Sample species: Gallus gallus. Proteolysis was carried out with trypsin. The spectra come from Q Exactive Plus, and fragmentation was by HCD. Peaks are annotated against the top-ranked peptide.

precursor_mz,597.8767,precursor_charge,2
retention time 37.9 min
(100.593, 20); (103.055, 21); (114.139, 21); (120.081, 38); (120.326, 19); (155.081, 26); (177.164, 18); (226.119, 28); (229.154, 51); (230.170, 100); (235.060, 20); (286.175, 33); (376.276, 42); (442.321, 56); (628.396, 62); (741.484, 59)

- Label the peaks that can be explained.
  229.154 -> y2; 286.175 -> y3; 442.321 -> b2; 628.396 -> b3; 741.484 -> b4; 155.081 -> int GP; 226.119 -> int PAG; 230.170 -> cleaved tag

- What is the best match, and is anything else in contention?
  (+229.16)-VLWIPAGPL
How sure: 0.99
Not ruled out: -

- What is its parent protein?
  Discs large MAGUK scaffold protein 5 (DLG5, A0A8V0ZNH6), residues 2037 to 2045.